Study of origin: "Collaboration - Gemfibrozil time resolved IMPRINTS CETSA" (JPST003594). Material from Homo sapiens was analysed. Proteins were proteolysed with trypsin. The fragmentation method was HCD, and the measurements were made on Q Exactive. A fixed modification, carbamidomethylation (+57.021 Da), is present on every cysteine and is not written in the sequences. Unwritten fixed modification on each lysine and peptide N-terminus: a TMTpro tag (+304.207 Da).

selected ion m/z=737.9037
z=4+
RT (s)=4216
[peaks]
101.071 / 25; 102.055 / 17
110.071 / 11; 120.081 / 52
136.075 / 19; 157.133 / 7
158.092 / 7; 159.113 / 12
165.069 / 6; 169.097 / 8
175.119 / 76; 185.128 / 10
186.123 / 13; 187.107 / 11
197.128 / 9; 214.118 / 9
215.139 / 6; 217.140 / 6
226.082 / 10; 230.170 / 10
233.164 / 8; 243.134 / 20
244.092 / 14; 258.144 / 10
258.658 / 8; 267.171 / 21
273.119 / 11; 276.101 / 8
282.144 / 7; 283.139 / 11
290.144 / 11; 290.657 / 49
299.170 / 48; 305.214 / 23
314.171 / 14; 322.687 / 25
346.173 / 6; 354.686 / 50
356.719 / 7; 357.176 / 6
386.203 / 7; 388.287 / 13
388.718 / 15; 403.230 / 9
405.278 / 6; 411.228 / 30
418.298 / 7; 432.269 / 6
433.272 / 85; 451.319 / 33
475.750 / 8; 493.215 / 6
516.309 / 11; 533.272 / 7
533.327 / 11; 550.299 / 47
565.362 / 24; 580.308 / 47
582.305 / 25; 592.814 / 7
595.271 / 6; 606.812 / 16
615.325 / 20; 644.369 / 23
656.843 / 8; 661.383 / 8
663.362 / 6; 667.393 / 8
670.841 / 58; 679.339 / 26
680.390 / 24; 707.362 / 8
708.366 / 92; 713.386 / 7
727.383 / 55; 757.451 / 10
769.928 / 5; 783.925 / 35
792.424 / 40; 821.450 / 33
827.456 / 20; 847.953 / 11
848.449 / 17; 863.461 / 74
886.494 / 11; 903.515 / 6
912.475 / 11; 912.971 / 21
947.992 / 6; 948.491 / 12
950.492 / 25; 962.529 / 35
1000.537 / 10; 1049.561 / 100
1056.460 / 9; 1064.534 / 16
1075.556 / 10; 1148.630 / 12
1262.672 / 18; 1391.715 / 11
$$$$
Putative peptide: IDQLEGDHQLIQEALIFDNK via the M+1 peak, probability 55%; else IDQLEGDHQLIQ[+0.9840]EALIFDNK, probability 35%
Either deamidation, or the instrument picked a heavier isotope.
Protein's organism: Homo sapiens | Measured neutral mass: 2947.586 Da (M+1 peak)
Annotated peaks, assuming the first: y1 at 451.319, y2 at 565.362, y3 at 680.390, y4 at 827.456, y14^3 at 663.362, b1 at 418.298, b2 at 533.327, b3 at 661.383, b5 at 903.515, b7 at 1075.556, b8^2 at 606.812, b9^2 at 670.841, b10^2 at 727.383, b11^2 at 783.925, b12^2 at 847.953, b13^2 at 912.475, b14^2 at 947.992, int. EAL at 314.171, int. DQL at 357.176, imm Q at 101.071, imm E at 102.055, imm H at 110.071, imm F at 120.081, intact tag at 305.214, b12^2 iso1 at 848.449, b13^2 iso1 at 912.971, b14^2 iso1 at 948.491